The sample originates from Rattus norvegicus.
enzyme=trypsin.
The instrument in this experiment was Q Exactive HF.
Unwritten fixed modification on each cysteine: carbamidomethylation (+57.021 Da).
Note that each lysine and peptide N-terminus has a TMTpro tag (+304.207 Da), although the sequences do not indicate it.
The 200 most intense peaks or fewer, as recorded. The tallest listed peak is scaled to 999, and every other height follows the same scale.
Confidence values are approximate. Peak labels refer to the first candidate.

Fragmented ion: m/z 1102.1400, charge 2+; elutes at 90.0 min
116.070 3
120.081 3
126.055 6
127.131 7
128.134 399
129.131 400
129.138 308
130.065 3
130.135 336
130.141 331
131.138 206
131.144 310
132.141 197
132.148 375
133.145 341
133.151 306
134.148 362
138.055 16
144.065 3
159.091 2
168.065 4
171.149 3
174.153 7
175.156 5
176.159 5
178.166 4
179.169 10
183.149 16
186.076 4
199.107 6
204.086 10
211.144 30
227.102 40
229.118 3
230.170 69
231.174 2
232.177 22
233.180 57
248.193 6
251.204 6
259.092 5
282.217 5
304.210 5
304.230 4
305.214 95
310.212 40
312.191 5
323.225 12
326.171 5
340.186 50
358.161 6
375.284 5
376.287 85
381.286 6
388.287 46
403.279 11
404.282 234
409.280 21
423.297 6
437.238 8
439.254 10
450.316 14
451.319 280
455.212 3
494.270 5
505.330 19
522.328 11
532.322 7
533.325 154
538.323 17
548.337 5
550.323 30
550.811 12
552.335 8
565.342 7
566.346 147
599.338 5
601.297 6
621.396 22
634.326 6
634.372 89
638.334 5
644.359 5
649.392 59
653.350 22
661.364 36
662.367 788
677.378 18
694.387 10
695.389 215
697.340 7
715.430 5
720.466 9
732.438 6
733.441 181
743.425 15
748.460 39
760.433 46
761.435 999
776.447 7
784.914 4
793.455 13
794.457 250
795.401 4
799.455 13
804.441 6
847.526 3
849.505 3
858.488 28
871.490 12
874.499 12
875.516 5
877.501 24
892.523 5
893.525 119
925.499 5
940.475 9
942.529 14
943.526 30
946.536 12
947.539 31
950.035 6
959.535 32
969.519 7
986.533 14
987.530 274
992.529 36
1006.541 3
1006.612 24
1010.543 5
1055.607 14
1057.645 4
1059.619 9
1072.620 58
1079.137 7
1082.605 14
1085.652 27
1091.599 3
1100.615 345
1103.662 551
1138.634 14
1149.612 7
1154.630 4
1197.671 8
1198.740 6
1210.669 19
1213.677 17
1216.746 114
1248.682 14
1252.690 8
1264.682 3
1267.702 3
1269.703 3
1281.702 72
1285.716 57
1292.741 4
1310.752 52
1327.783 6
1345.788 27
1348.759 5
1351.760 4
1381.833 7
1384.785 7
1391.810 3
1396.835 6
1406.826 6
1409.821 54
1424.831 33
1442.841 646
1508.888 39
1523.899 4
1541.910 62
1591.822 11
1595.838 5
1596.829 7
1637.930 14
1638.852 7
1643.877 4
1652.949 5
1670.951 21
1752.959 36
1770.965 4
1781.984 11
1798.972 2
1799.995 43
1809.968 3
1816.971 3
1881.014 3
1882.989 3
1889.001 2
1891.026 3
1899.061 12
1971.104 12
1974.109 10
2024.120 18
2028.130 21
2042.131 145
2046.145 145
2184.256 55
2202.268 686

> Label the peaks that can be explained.
b4 at 761.435 | b3 at 662.367 | y10 at 1442.841 | tag reporter at 129.131 | tag reporter at 128.134 | tag reporter at 132.148 | tag reporter at 134.148 | tag reporter at 133.145 | tag reporter at 130.135 | tag reporter at 130.141 | tag reporter at 131.144 | tag reporter at 129.138 | tag reporter at 133.151 | y1 at 451.319 | b6 at 987.530 | y4 at 794.457 | b1 at 404.282 | y3 at 695.389 | tag reporter at 131.138 | tag reporter at 132.141 | a4 at 733.441 | b2 at 533.325 | y2 at 566.346 | y5 at 893.525 | y8 at 1216.746 | cleaved tag at 305.214 | a3 at 634.372 | a1 at 376.287 | y11 at 1541.910 | internal PELPLV at 649.392 | b10 at 1409.821 | b9 at 1310.752 | internal PEL at 340.186 | y13 at 1799.995 | internal PLV at 310.212 | internal PE at 227.102 | b11 at 1508.888 | b13 at 1752.959 | y10-H2O at 1424.831 | a6 at 959.535 | internal LP at 211.144 | internal PELPL at 550.323 | b5 at 858.488 | y7-H2O at 1085.652 | y9 at 1345.788 | y6 at 1006.612 | internal PLVVED at 653.350 | internal PLVV at 409.280 | y12 at 1670.951 | a2 at 505.330 | y3-H2O at 677.378 | internal PLVVE at 538.323 | internal LP-CO at 183.149 | b4-H2O at 743.425 | b12 at 1637.930 | b7-H2O at 1082.605 | y13-H2O at 1781.984 | internal VPEL at 439.254 | b8 at 1197.671 | internal PELP at 437.238 | y7++ at 552.335 | y4-H2O at 776.447 | a10 at 1381.833 | tag reporter at 127.131 | b6-H2O at 969.519 | y8-H2O at 1198.740 | y9-H2O at 1327.783 | internal PE-CO at 199.107 | internal EEV at 358.161 | internal LPLV at 423.297 | y12-H2O at 1652.949 | internal EE at 259.092 | internal EVP at 326.171 | y5-H2O at 875.516 | y2-H2O at 548.337 | b3-H2O at 644.359 | b9-H2O at 1292.741 | y11-H2O at 1523.899 | b10-H2O at 1391.810 | internal EV at 229.118 | internal EEVP at 455.212

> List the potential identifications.
VEEVPELPLVVEDK - 99%

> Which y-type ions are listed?
y1, y2, y3, y4, y5, y6, y7, y8, y9, y10, y11, y12 and y13.

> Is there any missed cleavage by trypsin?
Missed sites: 0.

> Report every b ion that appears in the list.
b1, b2, b3, b4, b5, b6, b8, b9, b10, b11, b12 and b13.